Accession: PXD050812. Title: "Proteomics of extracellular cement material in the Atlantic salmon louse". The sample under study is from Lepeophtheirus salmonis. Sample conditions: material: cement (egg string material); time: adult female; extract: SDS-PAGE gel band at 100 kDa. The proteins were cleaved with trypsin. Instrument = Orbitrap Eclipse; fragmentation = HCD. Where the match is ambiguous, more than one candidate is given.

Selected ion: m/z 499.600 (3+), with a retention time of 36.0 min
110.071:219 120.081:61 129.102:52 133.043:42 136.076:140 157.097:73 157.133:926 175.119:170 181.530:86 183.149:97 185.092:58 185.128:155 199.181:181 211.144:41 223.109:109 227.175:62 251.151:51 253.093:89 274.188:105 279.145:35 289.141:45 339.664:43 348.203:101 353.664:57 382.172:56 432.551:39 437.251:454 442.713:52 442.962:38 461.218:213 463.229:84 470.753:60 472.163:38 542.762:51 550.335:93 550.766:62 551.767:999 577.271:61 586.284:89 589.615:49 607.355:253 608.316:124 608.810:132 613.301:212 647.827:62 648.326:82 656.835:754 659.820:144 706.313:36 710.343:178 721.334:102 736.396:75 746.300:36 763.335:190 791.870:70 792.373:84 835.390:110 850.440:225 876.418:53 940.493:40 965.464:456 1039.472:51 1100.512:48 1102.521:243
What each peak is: 175.119 = y(1) +R, 274.188 = y(2) +V, 437.251 = y(3) +Y, 550.335 = y(4) +I, 607.355 = y(5) +G, 736.396 = y(6) +E, 850.440 = y(7) +N, 965.464 = y(8) +D, 1102.521 = y(9) +H, 551.767 = y(9)(2+), 656.835 = y(11)(2+) +PL, 185.128 = b(2) +AI, 542.762 = y(9)-18(2+), 647.827 = y(11)-18(2+), 648.326 = y(11)-17(2+), 157.133 = a(2), 183.149 = internal IP-28, 211.144 = internal IP, 251.151 = internal LH, 253.093 = internal HD, 348.203 = internal PLH, 463.229 = internal PLHD, 577.271 = internal PLHDN, 706.313 = internal PLHDNE, 110.071 = imm(H), 136.076 = imm(Y)
Proposed sequence: AIPLHDNEGIYVR (99%)
Calculated monoisotopic mass: 1495.7783 Da | Intensity explained: 65% | Bonds covered: 10 of 12 | Neutral mass: 1495.778 Da | Residues whose order the peaks leave open: A1-I2, P3-L4